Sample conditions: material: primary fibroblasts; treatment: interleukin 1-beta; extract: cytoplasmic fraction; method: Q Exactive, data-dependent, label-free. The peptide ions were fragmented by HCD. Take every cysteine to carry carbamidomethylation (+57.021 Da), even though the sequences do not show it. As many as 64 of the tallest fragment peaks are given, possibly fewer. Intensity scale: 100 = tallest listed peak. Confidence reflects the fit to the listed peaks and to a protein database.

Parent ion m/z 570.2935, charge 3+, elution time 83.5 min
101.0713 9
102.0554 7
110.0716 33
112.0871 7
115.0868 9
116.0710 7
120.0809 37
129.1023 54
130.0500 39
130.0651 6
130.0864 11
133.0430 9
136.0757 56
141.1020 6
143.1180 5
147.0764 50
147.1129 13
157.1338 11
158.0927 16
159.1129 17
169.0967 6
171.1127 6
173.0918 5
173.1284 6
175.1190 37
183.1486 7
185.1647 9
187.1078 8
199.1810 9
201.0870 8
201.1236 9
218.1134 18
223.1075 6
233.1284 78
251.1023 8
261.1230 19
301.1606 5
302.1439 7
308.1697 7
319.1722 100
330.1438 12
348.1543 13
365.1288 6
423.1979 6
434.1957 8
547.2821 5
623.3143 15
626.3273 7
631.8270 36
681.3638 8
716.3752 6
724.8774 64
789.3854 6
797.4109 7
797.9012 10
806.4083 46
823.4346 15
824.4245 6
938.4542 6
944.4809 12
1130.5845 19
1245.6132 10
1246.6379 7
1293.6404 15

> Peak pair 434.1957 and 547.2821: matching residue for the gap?
Difference 113.0864, in line with leucine or isoleucine (L/I) (residue mass 113.0841).

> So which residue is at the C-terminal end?
R = arginine.

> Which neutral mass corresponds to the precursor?
Computed: 1707.859 Da. Method: (m/z − 1.00728) × 3.

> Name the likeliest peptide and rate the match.
PYSVPARDYLIDGSR
Assignment confidence: firm, 99%
Competing matches: none

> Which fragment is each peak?
- y1, 175.1190
- y3, 319.1722
- y4, 434.1957
- y5, 547.2821
- y7, 823.4346
- y8, 938.4542
- y11²⁺, 631.8270
- y12²⁺, 681.3638
- y13²⁺, 724.8774
- y14²⁺, 806.4083
- b2, 261.1230
- b3, 348.1543
- y1-NH3, 158.0927
- y3-H2O, 301.1606
- y3-NH3, 302.1439
- y11-NH3, 1245.6132
- y11-NH3²⁺, 623.3143
- y14-H2O²⁺, 797.4109
- y14-NH3²⁺, 797.9012
- b3-H2O, 330.1438
- a2, 233.1284
- PA-CO internal, 141.1020
- SV-CO internal, 159.1129
- PA internal, 169.0967
- SV internal, 187.1078
- YS-CO internal, 223.1075
- YS internal, 251.1023
- PARDYL internal, 716.3752
- imm. R-NH3, 112.0871
- imm. Y, 136.0757

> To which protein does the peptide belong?
Vinculin (VCL, P18206), residues 99 to 113.

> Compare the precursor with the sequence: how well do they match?
The m/z should be 570.2933 in theory, so the error is +0.4 ppm.